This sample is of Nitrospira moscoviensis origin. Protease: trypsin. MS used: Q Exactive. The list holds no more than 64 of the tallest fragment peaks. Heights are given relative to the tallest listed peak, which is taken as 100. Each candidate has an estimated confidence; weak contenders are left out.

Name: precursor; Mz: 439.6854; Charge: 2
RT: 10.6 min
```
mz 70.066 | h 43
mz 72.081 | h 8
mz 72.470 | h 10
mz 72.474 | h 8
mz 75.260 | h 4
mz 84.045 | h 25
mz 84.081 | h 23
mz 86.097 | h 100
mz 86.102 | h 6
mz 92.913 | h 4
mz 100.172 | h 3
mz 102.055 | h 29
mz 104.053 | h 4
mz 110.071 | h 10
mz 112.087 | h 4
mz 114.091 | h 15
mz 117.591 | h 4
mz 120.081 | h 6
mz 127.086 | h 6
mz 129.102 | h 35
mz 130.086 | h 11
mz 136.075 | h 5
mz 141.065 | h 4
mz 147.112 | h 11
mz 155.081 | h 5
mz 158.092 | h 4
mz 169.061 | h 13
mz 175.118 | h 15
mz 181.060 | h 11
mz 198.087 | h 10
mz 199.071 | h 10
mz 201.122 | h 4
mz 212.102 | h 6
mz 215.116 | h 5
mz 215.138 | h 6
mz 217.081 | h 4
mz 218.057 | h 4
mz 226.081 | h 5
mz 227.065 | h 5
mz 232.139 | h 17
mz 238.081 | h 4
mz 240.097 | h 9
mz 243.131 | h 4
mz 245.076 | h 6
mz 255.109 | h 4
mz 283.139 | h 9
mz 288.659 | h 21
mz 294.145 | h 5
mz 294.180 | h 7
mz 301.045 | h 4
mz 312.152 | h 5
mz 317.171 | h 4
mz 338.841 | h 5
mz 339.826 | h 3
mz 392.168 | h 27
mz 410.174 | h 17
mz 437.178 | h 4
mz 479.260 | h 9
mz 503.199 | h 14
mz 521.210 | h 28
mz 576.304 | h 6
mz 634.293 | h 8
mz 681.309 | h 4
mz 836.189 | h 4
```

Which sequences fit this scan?
EDLEC(cam)GR
Chance of being right: 99%
Lower-ranked matches: none

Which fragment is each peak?
ion	m/z
Imm-E-H2O	84.045
Imm-L/I	86.097
a1	102.055
Imm-R-NH3	112.087
y1-NH3	158.092
y1	175.118
y2-NH3	215.116
a2	217.081
b2-H2O	227.065
y2	232.139
b2	245.076
y3	392.168
y4-H2O	503.199
y4	521.210
y5	634.293